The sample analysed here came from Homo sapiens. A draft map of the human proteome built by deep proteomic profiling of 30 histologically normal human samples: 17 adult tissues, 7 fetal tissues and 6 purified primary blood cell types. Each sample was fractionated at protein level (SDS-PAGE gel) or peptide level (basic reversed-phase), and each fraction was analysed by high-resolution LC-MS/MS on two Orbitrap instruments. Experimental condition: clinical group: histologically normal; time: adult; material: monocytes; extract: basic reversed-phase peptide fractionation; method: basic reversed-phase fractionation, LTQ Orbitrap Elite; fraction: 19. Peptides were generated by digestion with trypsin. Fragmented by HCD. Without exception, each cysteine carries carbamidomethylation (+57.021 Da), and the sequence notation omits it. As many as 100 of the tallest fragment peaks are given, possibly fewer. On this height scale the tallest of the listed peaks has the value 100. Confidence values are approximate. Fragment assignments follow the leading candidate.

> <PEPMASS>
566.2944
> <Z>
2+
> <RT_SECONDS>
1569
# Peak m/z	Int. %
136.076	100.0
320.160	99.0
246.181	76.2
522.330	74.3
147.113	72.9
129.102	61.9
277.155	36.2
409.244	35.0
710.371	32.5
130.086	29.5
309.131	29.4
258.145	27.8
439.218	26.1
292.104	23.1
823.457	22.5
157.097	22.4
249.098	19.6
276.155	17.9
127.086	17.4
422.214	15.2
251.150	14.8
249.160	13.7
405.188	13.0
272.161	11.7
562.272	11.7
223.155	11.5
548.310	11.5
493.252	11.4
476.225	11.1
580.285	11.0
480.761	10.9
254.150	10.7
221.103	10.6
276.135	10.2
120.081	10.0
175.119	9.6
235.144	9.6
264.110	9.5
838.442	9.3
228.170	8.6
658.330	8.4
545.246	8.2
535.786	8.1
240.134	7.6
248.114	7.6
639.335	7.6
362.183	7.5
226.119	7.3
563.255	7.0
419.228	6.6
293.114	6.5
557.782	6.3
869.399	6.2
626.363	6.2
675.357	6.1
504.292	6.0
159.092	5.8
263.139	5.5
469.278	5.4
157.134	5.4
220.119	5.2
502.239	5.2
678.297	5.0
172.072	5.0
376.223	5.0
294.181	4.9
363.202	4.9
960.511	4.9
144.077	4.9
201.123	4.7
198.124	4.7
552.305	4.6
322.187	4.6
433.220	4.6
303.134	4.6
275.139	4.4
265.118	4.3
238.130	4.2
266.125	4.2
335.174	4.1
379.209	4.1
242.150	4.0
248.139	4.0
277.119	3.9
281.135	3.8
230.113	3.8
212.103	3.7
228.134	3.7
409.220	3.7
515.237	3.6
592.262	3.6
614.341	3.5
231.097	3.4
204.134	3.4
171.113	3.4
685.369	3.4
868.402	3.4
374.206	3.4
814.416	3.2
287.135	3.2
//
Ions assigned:
147.11  y1 +K
276.16  y2 +E
439.22  y3 +Y
552.31  y4 +I
639.34  y5 +S
710.37  y6 +A
823.46  y7 +L
960.51  y8 +H
480.76  y8++
172.07  b1 +[Carbamyl]-Q
309.13  b2 +H
422.21  b3 +L
493.25  b4 +A
580.29  b5 +S
129.10  y1-H2O
130.09  y1-NH3
258.15  y2-H2O
292.10  b2-NH3
405.19  b3-NH3
476.23  b4-NH3
562.27  b5-H2O
563.26  b5-NH3
675.36  b6-H2O
144.08  a1
281.14  a2
557.78  precursor-NH3++
254.15  int LAS-H2O
272.16  int LAS
322.19  int HLA
409.22  int HLAS
136.08  imm Y
Candidate peptides:
* [Carbamyl]-QHLASIYEK - very high, 99%
Modified residues: carbamylation on the N-terminus
Molecular formula: C50H78N14O16
Calculated mass: 1130.5720 Da
From protein: COP9 signalosome complex subunit 4 (COPS4, Q9BT78)
Protein positions: 108-116
Order not shown by the fragments: none